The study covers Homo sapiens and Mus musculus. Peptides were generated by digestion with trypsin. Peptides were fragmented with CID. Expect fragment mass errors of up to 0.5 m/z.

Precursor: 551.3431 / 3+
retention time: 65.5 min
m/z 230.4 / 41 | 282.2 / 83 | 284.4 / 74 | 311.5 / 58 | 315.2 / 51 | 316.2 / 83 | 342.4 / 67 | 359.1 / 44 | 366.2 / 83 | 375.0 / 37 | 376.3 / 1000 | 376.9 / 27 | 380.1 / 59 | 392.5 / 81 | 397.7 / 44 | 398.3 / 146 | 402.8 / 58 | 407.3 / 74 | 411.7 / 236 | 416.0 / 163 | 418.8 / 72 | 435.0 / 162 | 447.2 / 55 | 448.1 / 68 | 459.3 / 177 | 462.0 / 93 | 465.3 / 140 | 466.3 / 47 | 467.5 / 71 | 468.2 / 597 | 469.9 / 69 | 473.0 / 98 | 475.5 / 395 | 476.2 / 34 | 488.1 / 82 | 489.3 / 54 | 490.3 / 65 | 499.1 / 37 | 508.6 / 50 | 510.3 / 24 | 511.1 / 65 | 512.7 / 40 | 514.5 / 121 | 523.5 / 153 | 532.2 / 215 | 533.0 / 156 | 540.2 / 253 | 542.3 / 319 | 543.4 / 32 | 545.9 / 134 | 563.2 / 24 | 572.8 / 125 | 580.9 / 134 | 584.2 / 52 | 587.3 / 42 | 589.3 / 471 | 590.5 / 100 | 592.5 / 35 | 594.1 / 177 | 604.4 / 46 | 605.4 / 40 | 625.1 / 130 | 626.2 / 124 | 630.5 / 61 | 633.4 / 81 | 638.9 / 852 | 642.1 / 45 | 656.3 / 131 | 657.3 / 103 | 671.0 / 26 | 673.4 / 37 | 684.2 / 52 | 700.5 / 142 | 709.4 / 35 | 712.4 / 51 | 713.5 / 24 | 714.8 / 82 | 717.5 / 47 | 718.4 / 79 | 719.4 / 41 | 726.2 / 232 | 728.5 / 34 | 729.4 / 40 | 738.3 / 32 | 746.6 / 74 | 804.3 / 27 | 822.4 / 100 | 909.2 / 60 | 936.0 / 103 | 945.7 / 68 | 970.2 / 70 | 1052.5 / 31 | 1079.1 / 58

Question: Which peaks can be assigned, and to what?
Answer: 376.3 y1 +K[+229.1629], 475.5 y2 +V, 717.5 y4 +QN, 416.0 y5(2+) +L, 523.5 b3 +[+229.1629]-VPP, 709.4 b5 +EG, 822.4 b6 +L, 411.7 b6(2+), 468.2 b7(2+) +L, 532.2 b8(2+) +Q, 638.9 b10(2+) +NV, 700.5 y4-NH3, 398.3 a2, 589.3 y3 or b9(2+)

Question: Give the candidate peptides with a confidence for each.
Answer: [+229.1629]-VPPEGLLQNVK[+229.1629] - confident, 99%

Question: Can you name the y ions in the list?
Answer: y1, y2, y4 and y5.